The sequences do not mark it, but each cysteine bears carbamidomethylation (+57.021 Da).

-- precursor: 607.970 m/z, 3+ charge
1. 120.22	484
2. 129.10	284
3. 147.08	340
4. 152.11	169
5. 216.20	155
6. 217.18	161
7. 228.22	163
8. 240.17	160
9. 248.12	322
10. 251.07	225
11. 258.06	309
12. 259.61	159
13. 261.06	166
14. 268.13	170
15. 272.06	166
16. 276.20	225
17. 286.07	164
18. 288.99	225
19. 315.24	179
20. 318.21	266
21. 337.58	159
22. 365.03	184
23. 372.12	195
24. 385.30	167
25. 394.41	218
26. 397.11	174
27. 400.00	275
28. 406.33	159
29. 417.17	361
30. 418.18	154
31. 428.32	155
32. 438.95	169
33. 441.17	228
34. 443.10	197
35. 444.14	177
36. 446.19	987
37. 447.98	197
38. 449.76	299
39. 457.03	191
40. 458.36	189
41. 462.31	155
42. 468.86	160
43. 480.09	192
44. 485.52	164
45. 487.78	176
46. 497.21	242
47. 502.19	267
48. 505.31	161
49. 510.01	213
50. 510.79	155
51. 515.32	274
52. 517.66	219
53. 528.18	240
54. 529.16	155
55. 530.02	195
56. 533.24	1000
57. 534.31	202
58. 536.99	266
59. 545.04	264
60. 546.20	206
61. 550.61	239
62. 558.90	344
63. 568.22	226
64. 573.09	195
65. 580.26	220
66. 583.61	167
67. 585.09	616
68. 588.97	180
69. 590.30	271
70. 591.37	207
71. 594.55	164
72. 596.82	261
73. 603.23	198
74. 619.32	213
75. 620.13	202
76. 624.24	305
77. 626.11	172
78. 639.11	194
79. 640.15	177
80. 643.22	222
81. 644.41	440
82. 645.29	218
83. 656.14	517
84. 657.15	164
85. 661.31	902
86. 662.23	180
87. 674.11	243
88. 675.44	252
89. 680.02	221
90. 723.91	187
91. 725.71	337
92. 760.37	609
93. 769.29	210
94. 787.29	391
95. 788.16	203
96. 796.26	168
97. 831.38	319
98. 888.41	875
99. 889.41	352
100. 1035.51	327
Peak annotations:
147.08	y1 +K
248.12	y2 +T
446.19	y4 +PT
533.24	y5 +S
661.31	y6 +Q
760.37	y7 +V
831.38	y8 +A
888.41	y9 +G
1035.51	y10 +F
258.06	b2 +EQ
603.23	b5 +CQG
674.11	b6 +A
787.29	b7 +L
129.10	y1-H2O
528.18	b4-H2O
769.29	b7-H2O
120.22	imm F
534.31	y5 iso1
662.23	y6 iso1
788.16	b7 iso1
889.41	y9 iso1
Top hit: EQCQGALFGAVQSPTTK
Probability: 99%
Formula: C77H124N22O27S | Theoretical neutral mass: 1820.8727 Da | Share of listed intensity explained: 34% | Backbone bonds with an ion: 12 of 16 | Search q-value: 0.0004 | Protein: Homoisocitrate dehydrogenase, mitochondrial (LYS12, P40495) | Observed mass: 1820.888 Da | Residues whose order the peaks leave open: E1-Q2, C3-G5, P14-T15

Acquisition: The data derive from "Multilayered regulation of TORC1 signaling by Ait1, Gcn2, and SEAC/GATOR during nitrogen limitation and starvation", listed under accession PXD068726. Species: Saccharomyces cerevisiae. Proteins reduced/alkylated (TCEP, iodoacetamide), digested with LysC then trypsin, C18 desalted, phosphopeptides enriched with Ti(IV)-IMAC (flow-through kept for total protein); label-free LC-MS/MS on Orbitrap Fusion Lumos. The digest was prepared with trypsin. The spectra were recorded on Orbitrap Fusion Lumos. Low-resolution MS/MS; allow 0.5 m/z on fragment masses.